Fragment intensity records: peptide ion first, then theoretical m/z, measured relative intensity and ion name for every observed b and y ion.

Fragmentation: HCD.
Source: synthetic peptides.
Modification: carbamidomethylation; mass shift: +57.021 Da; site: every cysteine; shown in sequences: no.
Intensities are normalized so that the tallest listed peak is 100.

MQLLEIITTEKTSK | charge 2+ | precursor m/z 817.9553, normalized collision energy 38
147.113 11 y1
234.145 5 y2
260.106 100 b2
335.193 10 y3
373.190 41 b3
463.287 15 y4
486.274 3 b4
592.330 8 y5
615.317 3 b5
693.378 10 y6
794.425 23 y7
907.509 18 y8
1020.594 10 y9
1149.636 14 y10
1262.720 9 y11

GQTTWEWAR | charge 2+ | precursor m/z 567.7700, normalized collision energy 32
175.119 12 y1
186.087 46 b2
246.156 11 y2
287.135 8 b3
374.182 3 y5++
432.235 31 y3
561.278 49 y4
747.357 78 y5
848.405 59 y6
949.453 100 y7

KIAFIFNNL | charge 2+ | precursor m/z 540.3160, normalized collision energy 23
132.102 18 y1
242.186 8 b2
246.145 27 y2
313.223 21 b3
360.188 15 y3
360.726 2 b6++
417.747 6 b7++
460.292 30 b4
474.769 20 b8++
507.256 38 y4
573.376 100 b5
620.340 13 y5
720.444 38 b6
767.409 8 y6
834.487 37 b7
838.446 3 y7
948.530 37 b8

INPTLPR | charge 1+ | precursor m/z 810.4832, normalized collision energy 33
175.119 31 y1
228.134 75 b2
272.172 100 y2
385.256 22 y3
426.235 84 b4
539.319 39 b5
583.356 69 y5
697.399 14 y6

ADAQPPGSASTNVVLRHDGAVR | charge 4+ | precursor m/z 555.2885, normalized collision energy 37
175.119 38 y1
187.071 42 b2
258.108 24 b3
386.167 7 b4
402.246 47 y4
462.262 21 y8++
511.796 19 y9++
517.273 10 y5
561.331 18 y10++
579.311 61 y17+++
580.273 8 b6
611.662 95 y18+++
618.352 16 y11++
654.332 13 y6
668.876 21 y12++
712.392 36 y13++
716.370 15 y21+++
747.910 16 y14++
791.426 36 y15++
819.937 86 y16++
851.437 7 b17++
868.464 100 y17++
1016.538 7 y20++

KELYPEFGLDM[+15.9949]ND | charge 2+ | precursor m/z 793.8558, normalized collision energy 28
248.088 20 y2
258.145 21 b2
371.229 19 b3
395.123 15 y3
510.150 12 y4
534.292 100 b4
596.798 3 b10++
623.234 2 y5
631.345 4 b5
670.316 3 b11++
680.256 10 y6
727.337 1 b12++
760.388 14 b6
827.324 13 y7
907.456 17 b7
956.367 1 y8
964.477 6 b8
1053.419 50 y9
1077.562 15 b9
1192.589 10 b10
1216.483 5 y10
1339.624 4 b11

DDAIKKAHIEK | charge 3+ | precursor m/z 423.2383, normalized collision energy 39
147.113 100 y1
231.061 95 b2
263.653 8 y4++
276.155 34 y2
302.098 24 b3
363.219 12 y6++
389.239 23 y3
427.266 29 y7++
519.327 10 y9++
526.298 28 y4
597.336 46 y5
725.430 58 y6
853.525 28 y7

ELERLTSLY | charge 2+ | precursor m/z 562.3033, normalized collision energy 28
182.081 100 y1
243.134 4 b2
295.165 23 y2
382.197 3 y3
415.224 5 b7++
471.766 3 b8++
483.245 2 y4
528.278 3 b4
641.362 5 b5
742.409 17 b6
752.430 6 y6
829.441 64 b7
881.473 20 y7
942.525 86 b8
994.557 2 y8